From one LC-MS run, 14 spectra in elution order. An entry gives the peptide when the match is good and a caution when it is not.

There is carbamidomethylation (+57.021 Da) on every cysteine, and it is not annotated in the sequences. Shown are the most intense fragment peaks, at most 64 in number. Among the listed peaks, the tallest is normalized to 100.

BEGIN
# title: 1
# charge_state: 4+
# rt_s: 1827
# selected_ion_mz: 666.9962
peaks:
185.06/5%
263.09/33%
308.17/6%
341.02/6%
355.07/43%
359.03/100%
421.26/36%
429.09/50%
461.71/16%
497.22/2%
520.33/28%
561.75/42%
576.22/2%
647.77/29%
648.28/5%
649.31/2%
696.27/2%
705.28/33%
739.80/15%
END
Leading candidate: ERPEHADSAEGDDSNDSDSSDNADE at M+1
Reliability: about even, 60%
Other possibilities: ERPEHAESADGDDSNDSDSSDNADE at M+1 (less likely, 25%)
More than one peptide fits the precursor and some of the fragments.
Fragment matches, assuming the first: 561.75: b10^2, 263.09: y2, 705.28: b13^2, 647.77: b12^2, 461.71: b8^2, 739.80: b14-18^2, 696.27: b13-18^2, 649.31: b5, 497.22: b9^2

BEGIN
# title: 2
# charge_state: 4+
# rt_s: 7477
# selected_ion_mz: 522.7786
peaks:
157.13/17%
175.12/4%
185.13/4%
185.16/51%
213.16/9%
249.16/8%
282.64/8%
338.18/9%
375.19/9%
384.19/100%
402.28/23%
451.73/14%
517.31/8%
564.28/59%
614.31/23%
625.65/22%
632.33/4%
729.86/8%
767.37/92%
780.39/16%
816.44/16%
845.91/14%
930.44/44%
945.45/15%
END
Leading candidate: LVALMTHFAVEDKDDVRK at M+1
Reliability: highly likely, 90%
Share of listed intensity explained: 39%
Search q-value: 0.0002
Fragment matches: 564.28: y14^3, 185.16: a2, 402.28: y3, 625.65: y16^3, 780.39: y13^2, 845.91: y14^2, 451.73: y15^4, 213.16: b2, 729.86: y12^2, 517.31: y4, 632.33: y5

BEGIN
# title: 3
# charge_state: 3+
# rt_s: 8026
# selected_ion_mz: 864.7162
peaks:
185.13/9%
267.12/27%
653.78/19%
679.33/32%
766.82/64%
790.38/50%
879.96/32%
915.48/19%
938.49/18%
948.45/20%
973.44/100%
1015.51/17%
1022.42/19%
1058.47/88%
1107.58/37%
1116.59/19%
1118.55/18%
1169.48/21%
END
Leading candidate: GLDTDRDGIDPEHFEDICSNER at M+2
Reliability: about even, 60%
Fragment matches: 1058.47: b10, 766.82: y12^2, 1169.48: y9, 1022.42: y8, 653.78: y10^2

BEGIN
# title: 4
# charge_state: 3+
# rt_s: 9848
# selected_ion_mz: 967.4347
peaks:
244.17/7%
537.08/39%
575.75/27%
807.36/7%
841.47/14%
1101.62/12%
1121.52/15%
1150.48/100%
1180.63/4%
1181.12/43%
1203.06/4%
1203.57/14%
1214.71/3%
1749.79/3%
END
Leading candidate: YGSDAYTEGFRVTTTVPSDMQEMANK at M+2
Reliability: about even, 60%
Fragment matches: 1150.48: y10, 575.75: y10^2, 1121.52: y20^2, 1203.57: y21^2 isotope, 1203.06: y21^2

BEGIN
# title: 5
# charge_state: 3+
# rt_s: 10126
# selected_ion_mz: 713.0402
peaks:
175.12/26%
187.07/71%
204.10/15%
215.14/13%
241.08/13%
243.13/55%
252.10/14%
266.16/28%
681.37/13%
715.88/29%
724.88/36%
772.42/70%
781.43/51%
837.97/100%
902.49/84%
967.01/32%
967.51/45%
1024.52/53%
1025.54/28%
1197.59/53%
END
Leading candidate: HKLTQQFVELHSLLEENA at M+1
Reliability: highly likely, 90%
Share of listed intensity explained: 77%
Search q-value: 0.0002
Fragment matches: 837.97: b14^2, 902.49: b15^2, 187.07: y2-17, 772.42: b13-18^2, 243.13: int EL, 781.43: b13^2, 967.51: b16^2 isotope, 724.88: b12^2, 967.01: b16^2, 715.88: b12-18^2, 266.16: b2, 204.10: y2, 681.37: b11^2, 215.14: int LT

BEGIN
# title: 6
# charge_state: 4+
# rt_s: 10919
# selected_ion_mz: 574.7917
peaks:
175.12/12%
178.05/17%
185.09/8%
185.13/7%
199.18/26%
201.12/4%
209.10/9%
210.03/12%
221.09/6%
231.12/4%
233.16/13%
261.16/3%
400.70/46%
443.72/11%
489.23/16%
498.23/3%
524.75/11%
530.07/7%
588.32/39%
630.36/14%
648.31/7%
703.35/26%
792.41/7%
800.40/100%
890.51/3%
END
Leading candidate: LAPTIHELGCSAMLPDWQVR at M+2
Reliability: highly likely, 90%
Share of listed intensity explained: 56%
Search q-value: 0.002
Fragment matches: 800.40: y6, 400.70: y6^2, 588.32: y4, 703.35: y5, 175.12: y1, 185.13: b2

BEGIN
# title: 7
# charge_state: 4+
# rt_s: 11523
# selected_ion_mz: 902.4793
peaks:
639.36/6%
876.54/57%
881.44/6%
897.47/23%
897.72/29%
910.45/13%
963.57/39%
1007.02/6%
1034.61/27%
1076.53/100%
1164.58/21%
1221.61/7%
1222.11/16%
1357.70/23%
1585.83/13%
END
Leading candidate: LVRGEN[Deamidated]LAVGYFAQHQLDSLDDKASPLLHLQR at M+2
Reliability: less likely, 30%
Other possibilities: LVRGENLAVGYFAQHQLDSLDDKASPLLHLQR at M+3 (less likely, 15%); LVRGENLAVGYFAQ[Deamidated]HQLDSLDDKASPLLHLQR at M+2 (less likely, 10%); LVRGENLAVGYFAQHQ[Deamidated]LDSLDDKASPLLHLQR at M+2 (less likely, 10%)
Either deamidation, or the instrument picked a heavier isotope.
Fragment matches, assuming the first: 876.54: y7, 963.57: y8, 897.72: prec-17^4, 1034.61: y9, 897.47: prec-18^4, 1164.58: b21^2, 1222.11: b22^2, 910.45: b25^3, 881.44: b24^3, 1007.02: b18^2, 639.36: y11^2

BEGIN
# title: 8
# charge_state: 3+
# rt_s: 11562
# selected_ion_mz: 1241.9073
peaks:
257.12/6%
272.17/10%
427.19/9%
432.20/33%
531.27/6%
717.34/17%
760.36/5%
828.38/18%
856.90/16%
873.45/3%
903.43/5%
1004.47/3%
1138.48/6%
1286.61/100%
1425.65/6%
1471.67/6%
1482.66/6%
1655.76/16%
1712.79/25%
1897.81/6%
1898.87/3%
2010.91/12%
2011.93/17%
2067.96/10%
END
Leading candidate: AGQLTSMALPEHDMANTEIGPSGQPANTWWVCPR at M+1
Reliability: more likely than not, 70%
Other possibilities: AGQLTAM[Oxidation]ALPEHDMANTEIGPSGQPANTWWVCPR at M+1 (less likely, 20%)
More than one peptide fits the precursor and some of the fragments.
Fragment matches, assuming the first: 1286.61: y10, 432.20: y3, 1712.79: y15, 828.38: y14^2, 2011.93: b19 isotope, 717.34: y5, 1655.76: y14, 856.90: y15^2, 2010.91: b19, 272.17: y2, 2067.96: b20, 1471.67: y12, 1482.66: b14, 257.12: b3, 531.27: y4, 1897.81: b18, 1425.65: y25^2, 903.43: y6, 760.36: b8, 1004.47: y7, 873.45: b9

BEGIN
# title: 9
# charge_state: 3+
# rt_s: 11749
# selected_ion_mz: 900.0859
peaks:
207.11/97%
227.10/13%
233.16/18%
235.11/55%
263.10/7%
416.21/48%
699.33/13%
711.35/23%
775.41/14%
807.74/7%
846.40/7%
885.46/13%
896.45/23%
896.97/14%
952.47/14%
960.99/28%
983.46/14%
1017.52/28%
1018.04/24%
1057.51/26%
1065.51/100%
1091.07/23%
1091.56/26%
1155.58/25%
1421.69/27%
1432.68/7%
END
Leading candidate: SFFDAPEIDGSVFIDGDHGFKPGDK at M+1
Reliability: highly likely, 90%
Share of listed intensity explained: 57%
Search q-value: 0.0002
Fragment matches: 1065.51: y20^2, 207.11: a2, 235.11: b2, 416.21: y4, 1057.51: y10, 983.46: y9-17, 952.47: y18^2, 227.10: int PE, 885.46: y8, 1432.68: y13, 263.10: int FD

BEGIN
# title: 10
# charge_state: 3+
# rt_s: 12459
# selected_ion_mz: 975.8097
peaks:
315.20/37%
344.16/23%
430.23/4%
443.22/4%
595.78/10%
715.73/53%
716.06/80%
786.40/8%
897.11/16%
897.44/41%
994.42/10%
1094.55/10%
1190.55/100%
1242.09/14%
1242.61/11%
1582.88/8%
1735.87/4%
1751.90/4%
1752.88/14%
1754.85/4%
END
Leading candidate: TNQVWIADRLYCTLPVMEACEQVK at M+1
Reliability: about even, 60%
Fragment matches: 1190.55: y10, 344.16: b3, 595.78: y10^2, 443.22: b4

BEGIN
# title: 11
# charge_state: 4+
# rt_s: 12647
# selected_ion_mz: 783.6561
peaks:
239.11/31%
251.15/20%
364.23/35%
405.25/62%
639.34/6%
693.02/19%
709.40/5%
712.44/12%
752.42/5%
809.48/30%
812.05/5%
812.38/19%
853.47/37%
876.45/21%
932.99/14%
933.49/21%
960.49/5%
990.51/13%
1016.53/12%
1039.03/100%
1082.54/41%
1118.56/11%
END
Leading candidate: LHLPFTWASPDIDEQRLDGEPPVELVR at M+2
Reliability: highly likely, 90%
Share of listed intensity explained: 76%
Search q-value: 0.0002
Fragment matches: 1039.03: y18^2, 405.25: y7^2, 1082.54: y19^2, 364.23: b3, 809.48: y7, 876.45: y15^2, 933.49: y16^2 isotope, 251.15: b2, 693.02: y18^3, 932.99: y16^2, 990.51: y17^2, 712.44: y6, 960.49: y25^3, 709.40: b6

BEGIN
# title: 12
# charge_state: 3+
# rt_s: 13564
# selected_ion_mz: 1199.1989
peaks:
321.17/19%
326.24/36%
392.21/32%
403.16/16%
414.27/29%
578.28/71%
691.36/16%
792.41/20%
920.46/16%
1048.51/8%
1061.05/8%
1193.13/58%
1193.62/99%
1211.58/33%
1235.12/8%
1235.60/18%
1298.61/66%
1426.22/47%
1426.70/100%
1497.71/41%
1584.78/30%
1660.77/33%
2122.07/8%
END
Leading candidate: QQYMFSMLSTDEVNQMYAQSYQQTLGEASSK at M+2
Reliability: more likely than not, 75%
Other possibilities: QQYMFSMLSTDEVN[Deamidated]QMYAQSYQQTLGEASSK at M+1 (less likely, 5%)
Either deamidation, or the instrument picked a heavier isotope.
Fragment matches, assuming the first: 578.28: y6, 1298.61: y12, 1497.71: y14, 1211.58: y11, 1660.77: y15, 392.21: y4, 792.41: y8, 321.17: y3, 691.36: y7, 403.16: b3-17, 920.46: y9, 1048.51: y10

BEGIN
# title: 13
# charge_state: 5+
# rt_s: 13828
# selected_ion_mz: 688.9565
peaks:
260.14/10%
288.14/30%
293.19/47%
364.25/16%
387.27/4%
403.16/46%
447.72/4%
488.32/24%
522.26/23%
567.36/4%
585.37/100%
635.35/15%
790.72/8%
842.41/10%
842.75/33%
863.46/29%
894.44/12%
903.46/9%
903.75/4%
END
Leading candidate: VADHVLLDPAAVMHSSMADLAHSVGISEPTIVR at M+2
Reliability: about even, 60%
Fragment matches: 585.37: y5, 293.19: y5^2, 842.75: b25^3 isotope, 863.46: b8, 488.32: y4, 522.26: b5, 635.35: b6, 842.41: b25^3, 387.27: y3, 567.36: y5-18

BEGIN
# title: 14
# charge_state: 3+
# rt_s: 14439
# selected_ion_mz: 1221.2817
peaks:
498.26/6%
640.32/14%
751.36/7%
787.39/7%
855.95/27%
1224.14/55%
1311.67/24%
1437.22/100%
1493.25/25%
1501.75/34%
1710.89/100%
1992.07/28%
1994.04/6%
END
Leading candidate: TTSPTAVEPAEEPQETPALPWAELTAEHFQLLR at M+2
Reliability: about even, 60%
Fragment matches: 1710.89: y14, 1437.22: y25^2, 1224.14: y21^2, 1501.75: y26^2, 1992.07: y17, 855.95: y14^2, 1493.25: y26-17^2, 640.32: b7-18, 787.39: b8, 498.26: int PTAVE

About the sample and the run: Taxon: Pseudomonas putida KT2440. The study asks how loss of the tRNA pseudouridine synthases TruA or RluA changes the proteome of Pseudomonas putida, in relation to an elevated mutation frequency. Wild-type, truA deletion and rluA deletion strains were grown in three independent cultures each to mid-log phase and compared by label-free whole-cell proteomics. Sample details: strain: PaW85 (KT2440 isogenic); material: whole cells; genotype: rluA deletion; medium: M9 glucose + casamino acids; time: mid-log phase. Proteolytic enzyme: trypsin. Spectra were acquired on LTQ Orbitrap XL.